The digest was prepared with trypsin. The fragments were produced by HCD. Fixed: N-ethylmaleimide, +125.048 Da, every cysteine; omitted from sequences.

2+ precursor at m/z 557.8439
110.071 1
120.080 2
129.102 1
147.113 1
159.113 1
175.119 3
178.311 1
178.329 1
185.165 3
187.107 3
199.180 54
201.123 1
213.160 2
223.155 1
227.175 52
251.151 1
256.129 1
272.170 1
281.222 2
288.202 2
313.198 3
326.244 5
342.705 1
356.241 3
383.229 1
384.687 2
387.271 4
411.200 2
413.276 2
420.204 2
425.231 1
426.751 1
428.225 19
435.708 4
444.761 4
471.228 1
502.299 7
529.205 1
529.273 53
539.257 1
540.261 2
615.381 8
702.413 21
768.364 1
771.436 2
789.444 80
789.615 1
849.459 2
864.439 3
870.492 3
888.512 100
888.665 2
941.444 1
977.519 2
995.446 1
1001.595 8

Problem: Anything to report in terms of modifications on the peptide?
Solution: Nope.

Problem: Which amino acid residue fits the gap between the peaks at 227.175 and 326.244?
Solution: The gap amounts to 99.069; the matching residue is valine (V) at residue mass 99.068.

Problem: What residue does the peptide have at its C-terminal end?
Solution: Residue: arginine (R).

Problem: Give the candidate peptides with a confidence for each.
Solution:
* LLVSSLDVLR | very high, 99%

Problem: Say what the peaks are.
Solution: 175.119 -> y1, 288.202 -> y2, 387.271 -> y3, 502.299 -> y4, 615.381 -> y5, 702.413 -> y6, 789.444 -> y7, 888.512 -> y8, 444.761 -> y8++, 1001.595 -> y9, 227.175 -> b2, 326.244 -> b3, 413.276 -> b4, 342.705 -> y6-H2O++, 771.436 -> y7-H2O, 199.180 -> a2, 159.113 -> int. VS-CO, 185.165 -> int. LV-CO, 187.107 -> int. VS, 201.123 -> int. SL, 213.160 -> int. LV

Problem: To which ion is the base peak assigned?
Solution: The peak at m/z 888.512 belongs to y8, i.e. the last 8 residues (VSSLDVLR), charge 1+.

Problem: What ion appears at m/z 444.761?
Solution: m/z 444.761: y8++, the last 8 residues (VSSLDVLR), charge 2+.

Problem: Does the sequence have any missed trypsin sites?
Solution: Zero.

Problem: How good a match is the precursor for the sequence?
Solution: Calculated m/z: 557.8452; error: -2.3 ppm.